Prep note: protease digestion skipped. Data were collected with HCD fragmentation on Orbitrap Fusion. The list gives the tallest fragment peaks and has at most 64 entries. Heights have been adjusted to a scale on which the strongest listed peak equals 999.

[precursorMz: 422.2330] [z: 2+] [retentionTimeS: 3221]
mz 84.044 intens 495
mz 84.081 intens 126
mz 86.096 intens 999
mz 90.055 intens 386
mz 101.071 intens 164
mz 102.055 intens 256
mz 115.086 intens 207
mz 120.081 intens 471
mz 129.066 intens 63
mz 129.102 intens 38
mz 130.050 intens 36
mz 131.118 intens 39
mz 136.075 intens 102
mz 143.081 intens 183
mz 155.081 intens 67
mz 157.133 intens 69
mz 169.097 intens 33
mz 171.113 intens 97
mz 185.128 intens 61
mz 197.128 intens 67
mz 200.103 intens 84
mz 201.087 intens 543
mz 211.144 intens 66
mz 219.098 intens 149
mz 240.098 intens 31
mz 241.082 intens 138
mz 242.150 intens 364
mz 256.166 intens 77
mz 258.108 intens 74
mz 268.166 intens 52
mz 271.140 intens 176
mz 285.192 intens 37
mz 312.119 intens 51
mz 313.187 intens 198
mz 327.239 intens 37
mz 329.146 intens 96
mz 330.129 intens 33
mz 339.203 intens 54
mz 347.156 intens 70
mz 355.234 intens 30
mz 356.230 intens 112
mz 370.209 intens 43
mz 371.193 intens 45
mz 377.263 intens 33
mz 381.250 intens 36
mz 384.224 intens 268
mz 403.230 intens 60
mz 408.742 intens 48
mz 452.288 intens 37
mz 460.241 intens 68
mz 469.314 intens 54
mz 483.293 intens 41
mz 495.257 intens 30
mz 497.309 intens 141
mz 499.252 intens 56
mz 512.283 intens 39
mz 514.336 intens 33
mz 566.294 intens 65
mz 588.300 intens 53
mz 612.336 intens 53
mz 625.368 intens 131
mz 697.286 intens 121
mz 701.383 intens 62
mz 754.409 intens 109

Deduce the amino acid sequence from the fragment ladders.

Precursor record: m/z 422.2330 | charge 2+ | neutral mass 842.451 Da.

y ladder, read from the C-terminal end, beginning with water plus a proton (19.018):
y1 90.055: +71.037 = A
y2 219.098: +129.043 = E
y3 347.156: +128.058 = Q
y4 460.241: +113.085 = L/I
y? 588.300: +128.059 = a mass that would fit Q, or A + G
y? 701.383: +113.083 = L/I
Gap from the last y ion to MH+: 142.08 = perhaps A + A

Here is the b series, read from the N-terminus and starting from a proton (1.007):
b2 143.081: +142.074 = perhaps A + A
b3 256.166: +113.085 = L/I
b4 313.187: +57.021 = G
b5 384.224: +71.037 = A
b6 497.309: +113.085 = L/I
b7 625.368: +128.059 = Q
b8 754.409: +129.041 = E
Whole peptide (MH+, less water) minus the last b ion: 71.04 = A

These steps get as far as <gap 142.074>LGALQEA, leaving the gaps open. Any L could be I.

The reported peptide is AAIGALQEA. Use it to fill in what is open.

142.074 = AA (calculated 142.074)
Its calculated mass is 842.450 Da, and the precursor gives 842.451.

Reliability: 0.99
Ions assigned:
ion	m/z
immonium E-H2O	84.044
immonium L/I	86.096
y1	90.055
immonium Q	101.071
immonium E	102.055
a2	115.086
int. GA	129.066
b2	143.081
int. AI-CO	157.133
int. IG	171.113
int. AI	185.128
y2-H2O	201.087
y2	219.098
int. QE-H2O	240.098
int. LQ	242.150
b3	256.166
int. QE	258.108
a4	285.192
b4	313.187
y3-H2O	329.146
y3-NH3	330.129
y3	347.156
int. IGAL	355.234
a5	356.230
int. GALQ	370.209
int. LQE	371.193
b5	384.224
y4	460.241
a6	469.314
b6	497.309
y6	588.300
b7	625.368
y7	701.383
b8	754.409